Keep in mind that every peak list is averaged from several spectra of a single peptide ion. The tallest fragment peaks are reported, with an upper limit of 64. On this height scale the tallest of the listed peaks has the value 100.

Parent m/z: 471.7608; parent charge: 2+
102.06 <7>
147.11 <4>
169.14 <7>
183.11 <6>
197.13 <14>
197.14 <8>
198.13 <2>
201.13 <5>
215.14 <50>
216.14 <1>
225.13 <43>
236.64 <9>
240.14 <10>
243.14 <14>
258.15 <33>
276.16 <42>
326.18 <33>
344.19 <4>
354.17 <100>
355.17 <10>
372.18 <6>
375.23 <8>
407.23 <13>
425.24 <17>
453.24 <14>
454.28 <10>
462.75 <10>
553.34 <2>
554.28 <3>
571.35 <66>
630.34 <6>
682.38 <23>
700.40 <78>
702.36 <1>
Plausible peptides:
- ELEVPVEK | 99%
Mods: none
Formula: C42H71N9O15
Residues whose order the peaks leave open: none
Peak annotations: 102.06 a1, 147.11 y1, 169.14 int. VP-CO, 197.13 int. VP, 215.14 a2, 216.14 a2 M+1, 225.13 b2-H2O, 236.64 y4(2+), 243.14 b2, 258.15 y2-H2O, 276.16 y2, 326.18 int. EVP, 344.19 a3, 354.17 b3-H2O, 355.17 b3-H2O M+1, 372.18 b3, 375.23 y3, 407.23 y7(2+), 425.24 int. EVPV, 453.24 b4-H2O, 454.28 y4-H2O, 462.75 precursor-H2O(2+), 553.34 y5-H2O, 571.35 y5, 682.38 y6-H2O, 700.40 y6

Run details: Sample origin: Zea mays. Peptide fragmentation: CID.